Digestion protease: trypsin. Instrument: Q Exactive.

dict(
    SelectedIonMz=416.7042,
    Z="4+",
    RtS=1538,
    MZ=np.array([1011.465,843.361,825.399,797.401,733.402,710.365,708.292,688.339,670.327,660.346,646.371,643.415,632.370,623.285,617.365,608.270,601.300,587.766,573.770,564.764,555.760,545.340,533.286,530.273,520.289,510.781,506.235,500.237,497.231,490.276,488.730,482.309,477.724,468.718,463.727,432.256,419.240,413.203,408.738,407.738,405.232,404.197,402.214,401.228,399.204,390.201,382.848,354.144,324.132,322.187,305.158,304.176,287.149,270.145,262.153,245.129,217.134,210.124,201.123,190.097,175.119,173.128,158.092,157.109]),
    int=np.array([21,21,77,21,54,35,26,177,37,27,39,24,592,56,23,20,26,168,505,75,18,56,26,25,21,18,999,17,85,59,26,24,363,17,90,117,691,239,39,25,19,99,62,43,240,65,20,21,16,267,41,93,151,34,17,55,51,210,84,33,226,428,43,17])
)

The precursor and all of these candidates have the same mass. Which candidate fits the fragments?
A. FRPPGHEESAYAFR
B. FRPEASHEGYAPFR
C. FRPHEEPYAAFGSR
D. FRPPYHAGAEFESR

FRPEASHEGYAPFR, choice B. How many b and y ions match? 5 for A, 19 for B, 5 for C and 6 for D.

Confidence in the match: 0.99
Fragment ions: 506.235 b9++; 419.240 y3; 477.724 b8++; 322.187 y2; 413.203 b7++; 175.119 y1; 210.124 y3++; 688.339 b6; 587.766 b10++; 287.149 b2-NH3; 404.197 b7-H2O++; 304.176 b2; 497.231 b13+++; 825.399 b7; 402.214 y3-NH3; 490.276 y4; 623.285 b11++; 245.129 int. PF; 217.134 int. PF-CO; 158.092 y1-NH3; 401.228 b3; 305.158 y2-NH3; 670.327 b6-H2O; 710.365 y6; 660.346 a6; 488.730 y8++; 530.273 b4; 1011.465 b9; 797.401 a7; 468.718 b8-H2O++; 157.109 y1-H2O; 324.132 int. HEG